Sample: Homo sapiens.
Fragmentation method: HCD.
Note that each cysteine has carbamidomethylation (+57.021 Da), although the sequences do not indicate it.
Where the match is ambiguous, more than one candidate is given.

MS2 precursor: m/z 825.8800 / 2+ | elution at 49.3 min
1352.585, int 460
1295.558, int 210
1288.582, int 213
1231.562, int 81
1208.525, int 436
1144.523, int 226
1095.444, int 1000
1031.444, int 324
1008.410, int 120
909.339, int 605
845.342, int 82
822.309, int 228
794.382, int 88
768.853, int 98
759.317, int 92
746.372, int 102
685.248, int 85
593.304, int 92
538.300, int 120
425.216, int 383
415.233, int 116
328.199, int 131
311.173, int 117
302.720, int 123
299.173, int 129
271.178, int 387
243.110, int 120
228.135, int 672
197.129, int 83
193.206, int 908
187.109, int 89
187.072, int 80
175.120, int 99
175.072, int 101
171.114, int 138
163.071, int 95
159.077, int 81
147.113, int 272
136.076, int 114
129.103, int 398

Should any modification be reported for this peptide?
Yes. To be listed: oxidation on M14.

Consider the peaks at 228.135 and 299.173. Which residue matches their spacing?
The separation is 71.038, consistent with alanine (A) at residue mass 71.037.

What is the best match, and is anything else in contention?
1. LGGAGSISVSHSGM(ox)GSSSG - very high

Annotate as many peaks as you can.
163.071 y2, 171.114 b2, 175.072 internal-SS, 187.109 internal-SV, 228.135 b3, 243.110 internal-GGAG, 271.178 a4, 299.173 b4, 425.216 b6-H2O, 538.300 b7-H2O, 685.248 y8, 822.309 y9, 845.342 y10-CH4SO, 909.339 y10, 1008.410 y11, 1031.444 y12-CH4SO, 1095.444 y12, 1144.523 y13-CH4SO, 1208.525 y13, 1231.562 y14-CH4SO, 1288.582 y15-CH4SO, 1295.558 y14, 1352.585 y15

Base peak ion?
The peak at m/z 1095.444 is the ion y12, which here means the last 12 residues (SVSHSGMGSSSG), charge 1+.

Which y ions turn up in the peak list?
y2, y8, y9, y10, y11, y12, y13, y14 and y15.

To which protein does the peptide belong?
Keratin, type II cytoskeletal 2 oral (KRT76, Q01546), residues 585 to 603.